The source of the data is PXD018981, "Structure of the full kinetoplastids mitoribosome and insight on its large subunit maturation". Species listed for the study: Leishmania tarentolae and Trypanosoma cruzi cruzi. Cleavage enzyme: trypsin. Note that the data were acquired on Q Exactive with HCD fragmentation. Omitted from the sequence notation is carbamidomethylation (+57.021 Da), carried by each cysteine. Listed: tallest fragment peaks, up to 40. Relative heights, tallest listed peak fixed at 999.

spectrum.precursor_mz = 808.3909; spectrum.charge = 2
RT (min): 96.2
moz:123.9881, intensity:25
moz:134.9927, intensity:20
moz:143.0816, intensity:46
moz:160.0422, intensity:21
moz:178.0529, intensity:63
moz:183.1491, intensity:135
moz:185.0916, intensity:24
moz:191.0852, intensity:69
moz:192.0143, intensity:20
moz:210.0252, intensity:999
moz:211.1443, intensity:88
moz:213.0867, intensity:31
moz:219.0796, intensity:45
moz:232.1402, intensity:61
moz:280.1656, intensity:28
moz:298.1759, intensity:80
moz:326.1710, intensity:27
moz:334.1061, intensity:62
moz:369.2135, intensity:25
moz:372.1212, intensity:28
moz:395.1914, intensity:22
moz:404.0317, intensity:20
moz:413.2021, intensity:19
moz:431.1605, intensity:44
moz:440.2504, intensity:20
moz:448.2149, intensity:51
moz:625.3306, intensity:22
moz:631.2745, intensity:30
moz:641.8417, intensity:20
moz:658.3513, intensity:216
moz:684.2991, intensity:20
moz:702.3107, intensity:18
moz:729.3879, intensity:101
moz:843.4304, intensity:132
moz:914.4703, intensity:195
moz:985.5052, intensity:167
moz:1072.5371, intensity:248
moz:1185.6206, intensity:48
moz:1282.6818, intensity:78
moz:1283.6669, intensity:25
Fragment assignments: 143.0816: internal AA, 183.1491: internal PL-CO, 185.0916: internal DP-CO, 191.0852: a2, 211.1443: internal PL, 213.0867: internal DP, 219.0796: b2, 232.1402: y2, 280.1656: internal PLS-H2O, 298.1759: internal PLS, 326.1710: internal DPL, 334.1061: b3, 369.2135: internal PLSA, 413.2021: internal DPLS, 431.1605: b4, 440.2504: internal PLSAA, 448.2149: y4, 631.2745: b6, 641.8417: y13++, 658.3513: y6, 684.2991: b7-H2O, 702.3107: b7, 729.3879: y7, 843.4304: y8, 914.4703: y9, 985.5052: y10, 1072.5371: y11, 1185.6206: y12, 1282.6818: y13
Candidate peptides: {"SMDPLSAANAPISEGR": "99%"}
Modified residues: none | Chemical formula: C66H110N20O25S | Calculated monoisotopic mass: 1614.7672 Da | Precursor error: +0.0 ppm | Backbone bonds with an ion: 11 of 15 | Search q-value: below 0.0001 | Precursor neutral mass: 1614.767 Da | Order not fixed by the main ion series: S1-M2, P11-I12, S13-E14, G15-R16